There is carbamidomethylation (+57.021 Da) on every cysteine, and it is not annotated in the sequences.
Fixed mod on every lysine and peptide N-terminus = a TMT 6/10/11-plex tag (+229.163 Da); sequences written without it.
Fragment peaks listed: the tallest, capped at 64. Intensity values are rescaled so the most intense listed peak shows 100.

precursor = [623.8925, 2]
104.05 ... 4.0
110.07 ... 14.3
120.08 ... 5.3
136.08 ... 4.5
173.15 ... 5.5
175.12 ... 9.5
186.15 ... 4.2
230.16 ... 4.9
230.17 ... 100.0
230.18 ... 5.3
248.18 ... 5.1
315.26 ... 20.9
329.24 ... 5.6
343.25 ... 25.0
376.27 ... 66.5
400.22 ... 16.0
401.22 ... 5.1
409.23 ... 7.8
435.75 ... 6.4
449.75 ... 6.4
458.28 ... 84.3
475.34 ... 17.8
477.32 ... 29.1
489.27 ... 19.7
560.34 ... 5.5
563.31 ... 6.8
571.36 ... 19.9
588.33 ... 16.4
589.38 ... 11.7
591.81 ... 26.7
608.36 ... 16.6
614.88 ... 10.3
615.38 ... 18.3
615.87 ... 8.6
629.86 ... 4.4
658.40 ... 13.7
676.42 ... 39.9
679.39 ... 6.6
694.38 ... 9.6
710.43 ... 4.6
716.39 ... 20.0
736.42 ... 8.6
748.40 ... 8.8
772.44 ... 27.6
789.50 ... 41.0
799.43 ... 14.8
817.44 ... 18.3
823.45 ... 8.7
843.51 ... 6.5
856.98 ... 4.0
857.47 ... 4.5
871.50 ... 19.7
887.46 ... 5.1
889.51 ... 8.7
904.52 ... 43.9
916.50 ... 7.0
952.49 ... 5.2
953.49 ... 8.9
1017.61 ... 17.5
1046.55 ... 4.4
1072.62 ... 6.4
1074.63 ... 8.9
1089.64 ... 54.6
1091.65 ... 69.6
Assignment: LDISNVK
Confidence: moderate
Runners-up: IDISNVK - very weak
The I/L forms fit the peaks equally well.
Neutral mass: 1245.770 Da
Fragment assignments for the leading candidate: 230.17 is whole tag | 315.26 is a1 | 343.25 is b1 | 376.27 is y1 | 458.28 is b2 | 475.34 is y2 | 571.36 is b3 | 589.38 is y3 | 614.88 is p-H2O^2+ | 615.38 is p-NH3^2+ | 658.40 is b4 | 676.42 is y4 | 772.44 is b5 | 789.50 is y5 | 843.51 is a6 | 871.50 is b6 | 904.52 is y6

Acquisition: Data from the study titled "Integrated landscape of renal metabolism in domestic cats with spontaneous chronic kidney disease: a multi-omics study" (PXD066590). Sample source (organism): Felis catus. Experimental condition: material: kidney cortex. Proteolysis: trypsin. Acquired on Orbitrap Fusion Lumos.